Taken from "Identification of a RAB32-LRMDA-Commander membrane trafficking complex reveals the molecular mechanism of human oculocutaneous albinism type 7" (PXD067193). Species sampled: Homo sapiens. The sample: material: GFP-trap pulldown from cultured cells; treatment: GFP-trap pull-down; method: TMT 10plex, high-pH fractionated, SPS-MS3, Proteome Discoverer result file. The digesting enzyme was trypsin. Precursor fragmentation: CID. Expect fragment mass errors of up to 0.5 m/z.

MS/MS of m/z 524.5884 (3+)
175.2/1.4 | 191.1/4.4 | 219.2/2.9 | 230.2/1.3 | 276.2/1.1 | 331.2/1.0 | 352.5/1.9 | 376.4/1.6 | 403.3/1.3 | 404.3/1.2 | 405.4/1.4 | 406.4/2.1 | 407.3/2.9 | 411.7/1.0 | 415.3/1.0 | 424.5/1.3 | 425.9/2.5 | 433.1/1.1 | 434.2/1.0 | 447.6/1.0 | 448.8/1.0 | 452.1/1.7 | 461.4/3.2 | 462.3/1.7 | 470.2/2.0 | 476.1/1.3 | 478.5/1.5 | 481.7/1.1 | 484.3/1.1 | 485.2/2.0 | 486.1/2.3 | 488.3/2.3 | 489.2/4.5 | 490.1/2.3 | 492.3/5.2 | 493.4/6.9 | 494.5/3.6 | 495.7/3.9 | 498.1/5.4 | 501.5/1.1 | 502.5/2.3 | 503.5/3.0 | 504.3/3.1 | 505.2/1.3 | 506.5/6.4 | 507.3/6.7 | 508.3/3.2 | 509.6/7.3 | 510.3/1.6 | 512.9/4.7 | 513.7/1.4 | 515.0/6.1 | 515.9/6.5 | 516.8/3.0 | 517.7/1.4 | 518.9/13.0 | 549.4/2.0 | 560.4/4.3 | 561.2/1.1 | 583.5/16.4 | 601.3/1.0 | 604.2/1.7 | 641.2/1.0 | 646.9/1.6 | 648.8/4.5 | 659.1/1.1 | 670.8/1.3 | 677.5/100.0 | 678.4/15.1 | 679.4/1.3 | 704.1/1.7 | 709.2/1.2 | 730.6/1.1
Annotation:
- a_2, 191.1
- b_2, 219.2
- b_4, 407.3
- y_6^2, 461.4
- b_9^2, 492.3
- y_8^2, 583.5
- y_9^2, 648.8
- y_10^2, 677.5
Proposed peptides:
- SMGMEDAFNK[+229.1629]GR: 99%
Modified residues: a TMT 6/10/11-plex tag on K10
Monoisotopic mass: 1570.7435 Da
Error: -0.1 ppm
Matched intensity: 44%
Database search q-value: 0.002
Residues whose order the peaks leave open: S1-M2, E5-D6, A7-N9, K10-R12